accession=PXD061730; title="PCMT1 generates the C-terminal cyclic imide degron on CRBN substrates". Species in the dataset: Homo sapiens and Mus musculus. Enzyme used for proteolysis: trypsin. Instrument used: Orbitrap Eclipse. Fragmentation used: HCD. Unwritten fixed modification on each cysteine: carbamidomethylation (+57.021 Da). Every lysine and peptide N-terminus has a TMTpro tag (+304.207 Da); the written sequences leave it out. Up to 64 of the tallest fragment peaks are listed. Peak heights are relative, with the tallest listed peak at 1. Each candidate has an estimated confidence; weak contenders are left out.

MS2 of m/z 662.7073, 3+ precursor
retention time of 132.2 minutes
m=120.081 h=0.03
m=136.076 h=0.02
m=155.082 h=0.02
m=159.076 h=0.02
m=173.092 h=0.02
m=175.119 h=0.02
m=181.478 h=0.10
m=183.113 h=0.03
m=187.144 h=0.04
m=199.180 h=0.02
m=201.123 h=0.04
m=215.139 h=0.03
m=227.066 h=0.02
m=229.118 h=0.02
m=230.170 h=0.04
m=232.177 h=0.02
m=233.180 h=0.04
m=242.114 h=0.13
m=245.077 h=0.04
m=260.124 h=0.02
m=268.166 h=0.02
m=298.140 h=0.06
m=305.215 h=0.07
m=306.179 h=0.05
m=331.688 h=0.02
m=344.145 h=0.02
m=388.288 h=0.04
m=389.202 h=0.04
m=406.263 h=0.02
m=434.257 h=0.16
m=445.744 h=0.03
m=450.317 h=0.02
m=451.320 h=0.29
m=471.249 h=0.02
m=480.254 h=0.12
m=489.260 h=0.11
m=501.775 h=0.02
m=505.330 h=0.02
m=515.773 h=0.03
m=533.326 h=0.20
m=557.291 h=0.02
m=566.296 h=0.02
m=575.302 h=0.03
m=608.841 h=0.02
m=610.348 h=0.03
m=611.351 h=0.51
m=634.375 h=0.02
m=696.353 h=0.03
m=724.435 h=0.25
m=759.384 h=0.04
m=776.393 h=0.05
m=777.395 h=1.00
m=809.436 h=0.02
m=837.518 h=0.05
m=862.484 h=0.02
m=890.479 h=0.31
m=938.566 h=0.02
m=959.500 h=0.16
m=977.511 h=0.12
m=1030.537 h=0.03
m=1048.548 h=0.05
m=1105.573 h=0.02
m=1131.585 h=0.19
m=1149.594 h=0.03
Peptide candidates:
1. EVEDLSATLLCK	very strong
Modifications: only the fixed ones; Theoretical neutral mass: 1985.1000 Da; Intensity explained: 80%; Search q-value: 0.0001
Fragment annotation:
777.395: b4
611.351: y2
890.479: b5
451.320: y1
724.435: y3
533.326: b2
1131.585: b8-H2O
959.500: b6-H2O
434.257: b1
242.114: internal SAT-H2O
977.511: b6
305.215: cleaved tag
1048.548: b7
837.518: y4
306.179: y2(2+)
759.384: b4-H2O
187.144: internal TL-CO
201.123: internal LS
245.077: internal ED
1149.594: b8
1030.537: b7-H2O
183.113: internal LS-H2O
215.139: internal TL
344.145: internal VED
155.082: internal AT-H2O
862.484: a5
260.124: internal SAT
505.330: a2
634.375: a3
938.566: y5
227.066: internal ED-H2O
173.092: internal AT
406.263: a1
159.076: internal SA
229.118: internal VE